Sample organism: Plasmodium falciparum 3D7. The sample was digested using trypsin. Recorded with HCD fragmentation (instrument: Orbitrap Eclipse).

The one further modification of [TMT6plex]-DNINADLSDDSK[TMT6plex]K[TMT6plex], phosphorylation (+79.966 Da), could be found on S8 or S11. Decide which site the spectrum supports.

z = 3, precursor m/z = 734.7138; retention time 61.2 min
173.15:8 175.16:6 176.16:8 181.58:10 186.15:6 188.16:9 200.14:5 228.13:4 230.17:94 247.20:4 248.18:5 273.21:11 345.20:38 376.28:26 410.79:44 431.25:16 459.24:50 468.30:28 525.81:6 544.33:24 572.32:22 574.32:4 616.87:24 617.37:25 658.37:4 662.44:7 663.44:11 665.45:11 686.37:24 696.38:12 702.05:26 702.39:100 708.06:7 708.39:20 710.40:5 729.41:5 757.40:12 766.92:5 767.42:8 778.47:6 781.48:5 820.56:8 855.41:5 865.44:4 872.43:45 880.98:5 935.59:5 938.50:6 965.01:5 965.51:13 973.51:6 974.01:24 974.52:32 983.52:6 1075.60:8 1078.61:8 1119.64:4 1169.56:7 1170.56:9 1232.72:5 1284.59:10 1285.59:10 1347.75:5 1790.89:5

A fit to y3++ at 410.79, y4++ at 468.30 and y3+ at 820.56 is obtained with S8 and not with S11. S8 is the site: [TMT6plex]-DNINADLS[Phospho]DDSK[TMT6plex]K[TMT6plex].

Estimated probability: 0.99
Ions assigned: 200.14 (internal NI-CO), 228.13 (internal NI), 230.17 (whole tag), 345.20 (b1+), 376.28 (y1+), 410.79 (y3++), 431.25 (a2+), 459.24 (b2+), 468.30 (y4++), 525.81 (y5++), 544.33 (a3+), 572.32 (b3+), 616.87 (y7-H3PO4++), 617.37 (y7-H3PO4++ iso1), 658.37 (a4+), 686.37 (b4+), 702.05 (prec-H3PO4+++), 729.41 (a5+), 757.40 (b5+), 766.92 (y10-H3PO4++), 767.42 (y10-H3PO4++ iso1), 820.56 (y3+), 855.41 (b6-NH3+), 872.43 (b6+), 935.59 (y4+), 1119.64 (y6-H3PO4+), 1169.56 (b9-H3PO4+), 1170.56 (b9-H3PO4+ iso1), 1232.72 (y7-H3PO4+), 1284.59 (b10-H3PO4+), 1285.59 (b10-H3PO4+ iso1), 1347.75 (y8-H3PO4+)